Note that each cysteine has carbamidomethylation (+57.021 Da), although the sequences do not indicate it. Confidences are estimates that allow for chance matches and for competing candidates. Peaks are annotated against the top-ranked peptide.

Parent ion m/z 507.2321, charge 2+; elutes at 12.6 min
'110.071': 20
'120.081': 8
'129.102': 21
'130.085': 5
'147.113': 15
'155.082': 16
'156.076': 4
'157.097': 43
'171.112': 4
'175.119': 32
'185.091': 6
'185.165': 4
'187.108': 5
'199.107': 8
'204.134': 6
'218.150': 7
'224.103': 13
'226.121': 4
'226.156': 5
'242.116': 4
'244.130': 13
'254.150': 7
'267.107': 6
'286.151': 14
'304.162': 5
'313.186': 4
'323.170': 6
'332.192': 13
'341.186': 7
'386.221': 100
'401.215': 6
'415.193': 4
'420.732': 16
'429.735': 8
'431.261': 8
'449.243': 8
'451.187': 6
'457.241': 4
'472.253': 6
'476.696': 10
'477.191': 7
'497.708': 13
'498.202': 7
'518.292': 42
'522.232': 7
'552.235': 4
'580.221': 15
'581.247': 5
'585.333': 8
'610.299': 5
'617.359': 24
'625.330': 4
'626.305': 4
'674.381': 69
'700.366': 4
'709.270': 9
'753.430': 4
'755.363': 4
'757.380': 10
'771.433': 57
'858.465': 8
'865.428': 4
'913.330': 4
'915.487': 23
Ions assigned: 110.071 [imm(H)], 129.102 [y(1)-H2O+], 130.085 [y(1)-NH3+], 147.113 [y(1)+], 187.108 [y(2)-NH3+], 204.134 [y(2)+], 267.107 [b(2)+], 610.299 [y(5)+]
Peptide: [Acetyl]-SHHWGYGK (90%)
Modified residues: acetylation on the N-terminus | Chemical formula: C47H60N14O12 | Precursor mass error: -1.8 ppm | Organism: Bos taurus | Observed mass: 1012.450 Da
Probably mixed in: VGSPGVSVNAK, 2+, precursor 507.78. Ions: 157.097 [b(2)+], 218.150 [y(2)+], 244.130 [b(3)+], 332.192 [y(3)+], 431.261 [y(4)+], 518.292 [y(5)+], 617.359 [y(6)+], 674.381 [y(7)+], 771.433 [y(8)+], 858.465 [y(9)+], 915.487 [y(10)+]

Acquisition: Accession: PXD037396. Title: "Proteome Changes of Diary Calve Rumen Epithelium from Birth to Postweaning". The sample was sourced from Bos taurus. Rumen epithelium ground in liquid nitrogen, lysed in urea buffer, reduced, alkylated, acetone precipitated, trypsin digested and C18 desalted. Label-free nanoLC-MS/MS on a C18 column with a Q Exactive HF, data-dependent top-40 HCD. The sample: strain: Holstein; material: rumen epithelium. The peptides come from proteins digested with trypsin. The mass spectrometer used was Q Exactive HF, with HCD as the fragmentation method.